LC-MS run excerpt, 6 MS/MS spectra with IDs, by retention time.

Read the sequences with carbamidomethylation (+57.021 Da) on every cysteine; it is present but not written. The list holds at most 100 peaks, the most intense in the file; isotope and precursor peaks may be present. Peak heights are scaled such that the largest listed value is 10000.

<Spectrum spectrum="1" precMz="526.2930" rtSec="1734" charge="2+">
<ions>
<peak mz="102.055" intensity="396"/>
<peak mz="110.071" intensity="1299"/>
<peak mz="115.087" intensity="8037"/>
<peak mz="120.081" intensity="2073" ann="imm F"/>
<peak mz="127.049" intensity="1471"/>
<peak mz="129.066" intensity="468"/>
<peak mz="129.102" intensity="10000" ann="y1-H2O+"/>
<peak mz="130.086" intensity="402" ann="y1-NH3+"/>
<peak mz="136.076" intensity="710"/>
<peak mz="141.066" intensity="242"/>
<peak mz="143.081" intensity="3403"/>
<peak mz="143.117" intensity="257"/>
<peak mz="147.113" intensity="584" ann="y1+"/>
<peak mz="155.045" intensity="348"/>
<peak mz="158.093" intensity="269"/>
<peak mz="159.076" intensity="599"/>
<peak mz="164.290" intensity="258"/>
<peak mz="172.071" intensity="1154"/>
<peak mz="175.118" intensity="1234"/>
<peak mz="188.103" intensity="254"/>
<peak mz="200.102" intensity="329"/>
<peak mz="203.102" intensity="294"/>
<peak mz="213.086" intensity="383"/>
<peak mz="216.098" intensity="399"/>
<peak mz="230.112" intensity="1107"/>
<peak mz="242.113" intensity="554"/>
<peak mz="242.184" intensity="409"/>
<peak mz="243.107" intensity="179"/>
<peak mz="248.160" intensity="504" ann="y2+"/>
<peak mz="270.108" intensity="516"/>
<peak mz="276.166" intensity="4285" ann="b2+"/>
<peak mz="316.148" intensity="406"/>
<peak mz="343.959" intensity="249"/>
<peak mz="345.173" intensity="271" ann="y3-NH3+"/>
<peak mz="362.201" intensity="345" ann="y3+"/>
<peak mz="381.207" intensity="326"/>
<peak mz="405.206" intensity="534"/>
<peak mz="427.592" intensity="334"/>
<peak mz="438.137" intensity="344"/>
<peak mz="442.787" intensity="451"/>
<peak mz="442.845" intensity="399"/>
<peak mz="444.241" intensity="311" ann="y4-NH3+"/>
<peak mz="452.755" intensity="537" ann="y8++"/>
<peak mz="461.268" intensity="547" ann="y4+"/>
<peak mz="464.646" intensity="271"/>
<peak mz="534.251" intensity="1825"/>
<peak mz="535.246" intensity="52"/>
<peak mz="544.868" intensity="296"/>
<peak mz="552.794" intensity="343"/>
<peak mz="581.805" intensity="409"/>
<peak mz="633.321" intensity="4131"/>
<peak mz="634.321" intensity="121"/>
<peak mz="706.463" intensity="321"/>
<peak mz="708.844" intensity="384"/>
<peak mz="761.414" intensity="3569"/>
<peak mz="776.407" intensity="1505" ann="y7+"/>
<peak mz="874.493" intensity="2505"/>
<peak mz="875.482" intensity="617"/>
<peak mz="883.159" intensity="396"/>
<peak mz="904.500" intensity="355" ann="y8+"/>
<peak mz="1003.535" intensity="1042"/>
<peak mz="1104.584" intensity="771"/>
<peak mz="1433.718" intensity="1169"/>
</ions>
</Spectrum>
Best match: FKDSLVNTK
Probability: 99%
Likely also present: AAGNTGTELKVEETR (3+), giving b2+ 143.081, y1+ 175.118, b3+ 200.102, y3+ 405.206, y4+ 534.251, y6+ 761.414, y7+ 874.493, y8+ 1003.535, y9+ 1104.584, y13+ 1433.718

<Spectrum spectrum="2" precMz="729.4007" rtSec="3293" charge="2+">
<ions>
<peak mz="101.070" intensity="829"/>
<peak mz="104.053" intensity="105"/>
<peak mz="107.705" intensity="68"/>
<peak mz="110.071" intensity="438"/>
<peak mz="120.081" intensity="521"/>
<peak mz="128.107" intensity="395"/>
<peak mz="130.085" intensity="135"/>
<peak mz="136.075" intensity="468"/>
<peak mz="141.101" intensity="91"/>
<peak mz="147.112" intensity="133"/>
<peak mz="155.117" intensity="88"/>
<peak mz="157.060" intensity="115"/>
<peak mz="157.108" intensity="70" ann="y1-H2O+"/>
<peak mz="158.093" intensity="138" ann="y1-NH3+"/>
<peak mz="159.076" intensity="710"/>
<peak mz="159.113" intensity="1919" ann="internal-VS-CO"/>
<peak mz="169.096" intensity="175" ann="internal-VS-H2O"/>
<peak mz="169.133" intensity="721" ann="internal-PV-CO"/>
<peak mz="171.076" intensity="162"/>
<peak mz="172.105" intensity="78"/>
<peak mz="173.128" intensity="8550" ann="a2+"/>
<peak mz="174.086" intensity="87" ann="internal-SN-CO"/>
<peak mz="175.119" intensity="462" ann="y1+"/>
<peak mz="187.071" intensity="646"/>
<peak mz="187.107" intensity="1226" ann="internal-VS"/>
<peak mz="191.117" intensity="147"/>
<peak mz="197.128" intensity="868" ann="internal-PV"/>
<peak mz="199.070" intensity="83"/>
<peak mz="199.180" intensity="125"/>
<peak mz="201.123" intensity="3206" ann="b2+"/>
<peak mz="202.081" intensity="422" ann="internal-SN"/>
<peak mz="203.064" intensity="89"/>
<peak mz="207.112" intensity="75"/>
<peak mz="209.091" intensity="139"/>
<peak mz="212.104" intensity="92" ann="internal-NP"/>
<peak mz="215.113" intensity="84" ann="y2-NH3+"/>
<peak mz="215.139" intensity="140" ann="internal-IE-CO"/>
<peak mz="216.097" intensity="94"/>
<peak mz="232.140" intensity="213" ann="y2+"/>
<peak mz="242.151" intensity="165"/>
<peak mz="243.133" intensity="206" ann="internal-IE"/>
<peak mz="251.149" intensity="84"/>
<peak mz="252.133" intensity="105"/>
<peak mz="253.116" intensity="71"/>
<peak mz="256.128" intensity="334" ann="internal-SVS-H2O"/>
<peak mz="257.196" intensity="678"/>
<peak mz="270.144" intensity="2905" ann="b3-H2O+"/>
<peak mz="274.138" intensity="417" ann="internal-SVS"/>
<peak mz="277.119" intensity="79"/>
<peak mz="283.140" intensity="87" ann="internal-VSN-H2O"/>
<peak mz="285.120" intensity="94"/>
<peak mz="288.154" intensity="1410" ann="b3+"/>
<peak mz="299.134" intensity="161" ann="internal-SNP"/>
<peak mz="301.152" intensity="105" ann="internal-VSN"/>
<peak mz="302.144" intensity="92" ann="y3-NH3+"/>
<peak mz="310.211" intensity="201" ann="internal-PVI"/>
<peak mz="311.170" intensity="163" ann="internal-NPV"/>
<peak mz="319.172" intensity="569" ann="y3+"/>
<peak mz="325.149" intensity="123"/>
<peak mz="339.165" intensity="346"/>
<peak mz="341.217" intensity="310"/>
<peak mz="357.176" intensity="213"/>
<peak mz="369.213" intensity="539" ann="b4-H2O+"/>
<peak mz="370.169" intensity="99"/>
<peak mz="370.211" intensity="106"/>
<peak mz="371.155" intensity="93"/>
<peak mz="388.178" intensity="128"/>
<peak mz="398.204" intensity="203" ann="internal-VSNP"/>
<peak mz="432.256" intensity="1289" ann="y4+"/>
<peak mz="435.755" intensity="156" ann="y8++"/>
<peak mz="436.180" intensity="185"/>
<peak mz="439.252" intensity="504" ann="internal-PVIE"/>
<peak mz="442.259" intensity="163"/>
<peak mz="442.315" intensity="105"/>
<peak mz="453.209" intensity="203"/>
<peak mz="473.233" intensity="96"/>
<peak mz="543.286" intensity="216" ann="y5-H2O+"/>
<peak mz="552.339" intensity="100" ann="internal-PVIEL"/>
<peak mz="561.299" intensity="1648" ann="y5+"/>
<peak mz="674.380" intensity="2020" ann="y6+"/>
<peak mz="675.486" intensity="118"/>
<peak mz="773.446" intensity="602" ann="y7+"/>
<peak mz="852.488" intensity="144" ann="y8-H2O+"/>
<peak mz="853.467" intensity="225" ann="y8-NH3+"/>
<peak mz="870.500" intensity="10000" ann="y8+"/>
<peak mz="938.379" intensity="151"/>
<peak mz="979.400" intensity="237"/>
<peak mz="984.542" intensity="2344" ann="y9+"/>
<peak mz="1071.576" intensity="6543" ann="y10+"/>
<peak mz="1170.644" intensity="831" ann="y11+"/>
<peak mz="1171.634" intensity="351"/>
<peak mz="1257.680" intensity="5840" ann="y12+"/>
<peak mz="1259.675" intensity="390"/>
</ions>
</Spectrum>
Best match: TVSVSNPVIELSGR
Probability: 99%

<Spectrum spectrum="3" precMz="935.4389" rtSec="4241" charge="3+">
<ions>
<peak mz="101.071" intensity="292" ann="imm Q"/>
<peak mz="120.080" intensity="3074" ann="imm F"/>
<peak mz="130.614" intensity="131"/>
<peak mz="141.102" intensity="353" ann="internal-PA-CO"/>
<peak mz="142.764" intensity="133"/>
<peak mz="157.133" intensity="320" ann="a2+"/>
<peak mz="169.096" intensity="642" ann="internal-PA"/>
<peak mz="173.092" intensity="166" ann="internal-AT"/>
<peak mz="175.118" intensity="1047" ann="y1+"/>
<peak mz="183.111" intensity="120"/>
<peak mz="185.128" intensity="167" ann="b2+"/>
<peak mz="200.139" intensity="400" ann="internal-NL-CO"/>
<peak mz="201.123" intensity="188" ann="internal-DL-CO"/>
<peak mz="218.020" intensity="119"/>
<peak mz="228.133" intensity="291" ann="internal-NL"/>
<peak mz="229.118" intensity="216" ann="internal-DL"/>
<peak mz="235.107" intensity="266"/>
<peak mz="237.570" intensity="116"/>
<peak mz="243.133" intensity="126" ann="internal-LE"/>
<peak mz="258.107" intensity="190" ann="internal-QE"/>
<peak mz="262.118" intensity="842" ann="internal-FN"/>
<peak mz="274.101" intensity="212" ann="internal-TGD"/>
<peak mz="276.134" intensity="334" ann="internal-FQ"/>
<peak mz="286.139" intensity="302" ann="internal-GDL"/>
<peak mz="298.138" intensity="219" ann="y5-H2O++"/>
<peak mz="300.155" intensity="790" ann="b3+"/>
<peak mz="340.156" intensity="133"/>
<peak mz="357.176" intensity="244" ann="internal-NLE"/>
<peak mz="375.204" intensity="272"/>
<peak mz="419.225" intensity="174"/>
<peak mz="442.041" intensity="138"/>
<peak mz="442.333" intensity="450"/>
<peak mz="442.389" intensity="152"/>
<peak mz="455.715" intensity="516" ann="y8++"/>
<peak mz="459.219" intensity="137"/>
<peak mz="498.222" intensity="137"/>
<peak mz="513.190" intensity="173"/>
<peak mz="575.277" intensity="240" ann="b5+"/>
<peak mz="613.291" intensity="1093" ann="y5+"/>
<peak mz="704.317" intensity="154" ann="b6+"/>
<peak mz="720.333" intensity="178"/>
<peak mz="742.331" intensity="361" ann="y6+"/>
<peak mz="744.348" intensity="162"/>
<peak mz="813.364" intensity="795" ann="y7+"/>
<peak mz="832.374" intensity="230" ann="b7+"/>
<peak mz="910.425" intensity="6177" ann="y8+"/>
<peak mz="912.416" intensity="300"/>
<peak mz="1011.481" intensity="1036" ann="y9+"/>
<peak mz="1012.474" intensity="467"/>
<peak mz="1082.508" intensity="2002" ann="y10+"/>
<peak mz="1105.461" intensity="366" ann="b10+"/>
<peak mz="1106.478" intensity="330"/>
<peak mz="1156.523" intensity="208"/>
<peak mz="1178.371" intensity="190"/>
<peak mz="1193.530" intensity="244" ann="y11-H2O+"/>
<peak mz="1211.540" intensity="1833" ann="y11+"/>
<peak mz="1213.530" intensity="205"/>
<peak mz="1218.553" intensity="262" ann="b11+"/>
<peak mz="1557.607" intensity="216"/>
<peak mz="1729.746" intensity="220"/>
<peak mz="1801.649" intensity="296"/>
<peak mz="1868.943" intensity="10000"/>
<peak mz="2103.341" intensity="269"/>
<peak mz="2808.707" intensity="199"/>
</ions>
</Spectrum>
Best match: LADFQEQTGDLFNLEATPAESTSYR isolated at M+1
Probability: 90%

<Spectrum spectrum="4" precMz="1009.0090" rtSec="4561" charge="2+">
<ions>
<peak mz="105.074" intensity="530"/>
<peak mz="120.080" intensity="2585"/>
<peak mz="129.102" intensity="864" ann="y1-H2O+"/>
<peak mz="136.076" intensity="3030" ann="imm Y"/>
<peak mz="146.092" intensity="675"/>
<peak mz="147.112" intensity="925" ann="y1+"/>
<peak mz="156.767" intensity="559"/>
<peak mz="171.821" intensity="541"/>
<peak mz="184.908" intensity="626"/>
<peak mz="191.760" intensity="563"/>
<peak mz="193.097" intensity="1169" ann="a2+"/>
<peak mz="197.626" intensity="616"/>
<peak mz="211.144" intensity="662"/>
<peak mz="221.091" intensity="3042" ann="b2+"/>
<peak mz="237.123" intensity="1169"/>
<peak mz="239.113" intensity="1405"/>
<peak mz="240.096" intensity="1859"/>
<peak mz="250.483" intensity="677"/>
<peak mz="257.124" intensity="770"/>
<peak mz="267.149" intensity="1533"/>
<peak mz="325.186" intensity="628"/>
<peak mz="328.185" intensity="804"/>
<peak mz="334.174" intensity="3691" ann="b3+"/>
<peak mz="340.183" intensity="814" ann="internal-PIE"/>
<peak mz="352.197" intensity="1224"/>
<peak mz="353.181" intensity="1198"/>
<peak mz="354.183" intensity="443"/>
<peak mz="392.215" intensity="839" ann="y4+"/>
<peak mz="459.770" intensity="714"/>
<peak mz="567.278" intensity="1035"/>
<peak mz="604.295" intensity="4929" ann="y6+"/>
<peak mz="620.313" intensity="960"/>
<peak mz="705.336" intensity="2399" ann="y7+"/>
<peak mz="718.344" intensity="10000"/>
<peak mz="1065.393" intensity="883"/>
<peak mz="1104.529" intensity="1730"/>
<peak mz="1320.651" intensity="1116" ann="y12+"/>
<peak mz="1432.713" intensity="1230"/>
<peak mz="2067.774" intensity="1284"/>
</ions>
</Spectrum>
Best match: GYLIYSPIEYLTPDTSGK
Probability: 90%

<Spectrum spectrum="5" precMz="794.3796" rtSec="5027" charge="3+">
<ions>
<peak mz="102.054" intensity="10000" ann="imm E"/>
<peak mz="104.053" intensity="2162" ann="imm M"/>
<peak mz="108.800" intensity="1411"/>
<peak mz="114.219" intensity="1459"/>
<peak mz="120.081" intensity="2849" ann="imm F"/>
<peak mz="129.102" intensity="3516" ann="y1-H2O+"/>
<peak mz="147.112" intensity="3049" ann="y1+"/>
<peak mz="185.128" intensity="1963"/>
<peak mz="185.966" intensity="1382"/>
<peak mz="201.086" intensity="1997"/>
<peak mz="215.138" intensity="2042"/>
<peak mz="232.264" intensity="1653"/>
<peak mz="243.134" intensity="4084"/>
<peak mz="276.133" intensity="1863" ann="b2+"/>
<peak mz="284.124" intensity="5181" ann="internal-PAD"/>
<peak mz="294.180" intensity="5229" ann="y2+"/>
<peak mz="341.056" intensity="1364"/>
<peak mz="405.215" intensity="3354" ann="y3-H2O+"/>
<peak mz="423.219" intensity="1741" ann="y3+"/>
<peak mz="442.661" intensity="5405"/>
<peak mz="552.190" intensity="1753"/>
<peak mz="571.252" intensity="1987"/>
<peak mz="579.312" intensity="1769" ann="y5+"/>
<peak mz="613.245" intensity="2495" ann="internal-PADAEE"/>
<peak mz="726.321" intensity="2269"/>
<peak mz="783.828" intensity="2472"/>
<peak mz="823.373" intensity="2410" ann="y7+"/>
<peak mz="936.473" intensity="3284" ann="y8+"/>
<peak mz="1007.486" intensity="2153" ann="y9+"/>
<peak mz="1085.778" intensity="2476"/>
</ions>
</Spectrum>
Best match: QFMPADAEELELALEDGVEFK
Probability: 90%

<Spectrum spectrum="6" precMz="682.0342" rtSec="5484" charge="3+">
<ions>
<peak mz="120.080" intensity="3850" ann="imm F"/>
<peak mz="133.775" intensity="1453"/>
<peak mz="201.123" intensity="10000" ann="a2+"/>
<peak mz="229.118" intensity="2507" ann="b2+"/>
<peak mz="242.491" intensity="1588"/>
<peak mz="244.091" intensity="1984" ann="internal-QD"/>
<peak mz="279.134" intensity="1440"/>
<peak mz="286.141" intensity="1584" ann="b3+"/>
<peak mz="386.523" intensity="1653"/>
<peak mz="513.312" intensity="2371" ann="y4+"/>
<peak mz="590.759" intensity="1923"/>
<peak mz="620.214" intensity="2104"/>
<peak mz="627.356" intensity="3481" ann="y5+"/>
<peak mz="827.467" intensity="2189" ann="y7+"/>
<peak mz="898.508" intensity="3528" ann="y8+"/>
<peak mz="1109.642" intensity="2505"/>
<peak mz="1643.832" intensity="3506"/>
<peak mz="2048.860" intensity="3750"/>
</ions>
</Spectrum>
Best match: DIGFIFQDPLASLNPLQR
Probability: 90%

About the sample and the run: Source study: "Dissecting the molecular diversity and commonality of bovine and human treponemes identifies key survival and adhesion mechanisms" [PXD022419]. Experimental condition: material: cell pellet. The peptides come from proteins digested with trypsin. Instrument = Q Exactive.